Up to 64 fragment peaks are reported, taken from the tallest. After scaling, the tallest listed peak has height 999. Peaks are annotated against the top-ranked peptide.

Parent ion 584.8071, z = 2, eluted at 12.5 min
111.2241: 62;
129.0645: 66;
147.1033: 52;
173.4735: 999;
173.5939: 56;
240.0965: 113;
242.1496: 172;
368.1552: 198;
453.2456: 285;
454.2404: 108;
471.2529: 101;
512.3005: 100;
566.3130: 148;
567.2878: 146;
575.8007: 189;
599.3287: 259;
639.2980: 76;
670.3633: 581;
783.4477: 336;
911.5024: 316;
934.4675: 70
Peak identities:
  670.3633 y6
  783.4477 y7
  911.5024 y8
  599.3287 y5
  368.1552 b3-18
  575.8007 parent-18^2+
  242.1496 internal QI
  240.0965 b2-18
  512.3005 y4
  639.2980 b6-18
Potential peptides:
- EQQIASTVHR: 0.99
Calculated mass: 1167.5996 Da; Precursor mass error: +0.0 ppm; Matched intensity: 53%; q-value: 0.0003; Protein match: 40S ribosomal protein S20 (rps20, B6K6X6); Organism: Schizosaccharomyces japonicus; Residues the ladder does not order: E1-Q2, T7-R10

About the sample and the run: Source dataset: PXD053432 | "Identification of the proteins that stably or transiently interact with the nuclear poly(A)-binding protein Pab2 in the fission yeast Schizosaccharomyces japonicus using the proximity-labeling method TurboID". The analysed material came from Schizosaccharomyces japonicus. Sample details: material: vegetative cells; genotype: Pab2-TurboID fusion; treatment: bait: Pab2-TurboID proximity labeling; extract: streptavidin enrichment of biotinylated proteins. Proteins were digested with trypsin. Instrument: Orbitrap Fusion; fragmentation: HCD.